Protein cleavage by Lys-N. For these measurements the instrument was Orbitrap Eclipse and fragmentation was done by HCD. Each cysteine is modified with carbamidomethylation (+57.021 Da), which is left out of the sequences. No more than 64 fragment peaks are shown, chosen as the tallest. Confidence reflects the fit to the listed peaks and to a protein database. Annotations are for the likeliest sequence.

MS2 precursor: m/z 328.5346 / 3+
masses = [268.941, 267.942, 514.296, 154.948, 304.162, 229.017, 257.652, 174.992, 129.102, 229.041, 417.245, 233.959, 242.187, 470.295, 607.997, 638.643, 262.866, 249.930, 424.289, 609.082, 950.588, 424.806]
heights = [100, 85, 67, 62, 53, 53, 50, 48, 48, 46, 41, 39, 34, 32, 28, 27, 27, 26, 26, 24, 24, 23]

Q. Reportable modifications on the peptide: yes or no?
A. No, none to report.

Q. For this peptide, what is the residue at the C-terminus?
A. It is glutamate (E).

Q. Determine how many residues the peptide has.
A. The peptide is 8 residues long.

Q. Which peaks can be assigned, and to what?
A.
304.162 y(2)+ +RE
417.245 y(3)+ +I
514.296 y(4)+ +P
257.652 y(4)++
242.187 b(2)+ +KL
470.295 b(4)+ +LD

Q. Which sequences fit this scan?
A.
  KLLDPIRE: 99%

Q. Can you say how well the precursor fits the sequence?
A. The m/z calculates to 328.5343, so the error is +0.9 ppm.

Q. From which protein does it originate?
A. Tyrosine--tRNA ligase, cytoplasmic (YARS1, P54577), residues 319 to 326.

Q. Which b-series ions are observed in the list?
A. b2 and b4.

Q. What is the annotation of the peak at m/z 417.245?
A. Identity of m/z 417.245: y(3)+ - the last 3 residues (IRE), charge 1+.